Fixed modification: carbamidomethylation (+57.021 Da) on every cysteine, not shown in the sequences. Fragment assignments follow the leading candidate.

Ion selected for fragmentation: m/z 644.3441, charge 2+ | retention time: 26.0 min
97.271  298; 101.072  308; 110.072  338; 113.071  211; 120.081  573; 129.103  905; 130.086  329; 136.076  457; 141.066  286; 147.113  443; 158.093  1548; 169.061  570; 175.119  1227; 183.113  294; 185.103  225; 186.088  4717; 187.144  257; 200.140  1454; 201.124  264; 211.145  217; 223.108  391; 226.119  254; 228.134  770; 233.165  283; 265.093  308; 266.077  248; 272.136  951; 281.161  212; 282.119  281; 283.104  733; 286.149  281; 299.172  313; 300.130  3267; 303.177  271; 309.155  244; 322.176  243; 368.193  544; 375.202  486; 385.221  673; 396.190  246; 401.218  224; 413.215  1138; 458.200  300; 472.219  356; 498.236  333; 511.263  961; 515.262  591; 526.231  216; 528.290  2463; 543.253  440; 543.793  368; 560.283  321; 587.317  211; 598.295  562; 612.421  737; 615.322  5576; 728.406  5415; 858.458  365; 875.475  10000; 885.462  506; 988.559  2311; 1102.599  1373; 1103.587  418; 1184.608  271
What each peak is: 175.119 -> y1 +R, 303.177 -> y2 +Q, 528.290 -> y4 +PQ, 615.322 -> y5 +S, 728.406 -> y6 +I, 875.475 -> y7 +F, 988.559 -> y8 +I, 1102.599 -> y9 +N, 587.317 -> y10 2+ +A, 186.088 -> b2 +NA, 300.130 -> b3 +N, 413.215 -> b4 +I, 560.283 -> b5 +F, 286.149 -> y2-NH3, 511.263 -> y4-NH3, 598.295 -> y5-NH3, 169.061 -> b2-NH3, 282.119 -> b3-H2O, 283.104 -> b3-NH3, 396.190 -> b4-NH3, 543.253 -> b5-NH3, 158.093 -> a2, 272.136 -> a3, 385.221 -> a4, 183.113 -> internal IS-H2O, 200.140 -> internal NI-CO, 201.124 -> internal IS, 226.119 -> internal PQ, 228.134 -> internal NI, 299.172 -> internal ANI, 375.202 -> internal NIF, 101.072 -> imm(Q), 120.081 -> imm(F)
Putative IDs:
1. NANIFISPQQR	confident, 99%
Modifications: none | Matched intensity: 82% | Cleavages seen: 9 of 10 | From protein: Matrix Gla protein (LOC103677780, A0A384DEN5) | Measured neutral mass: 1286.674 Da

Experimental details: Source species: Ursus arctos arctos. The sample: material: blood plasma (EDTA); extract: 50K MWCO filter permeate. Proteolysis: trypsin. Run on Q Exactive HF, fragmented with HCD.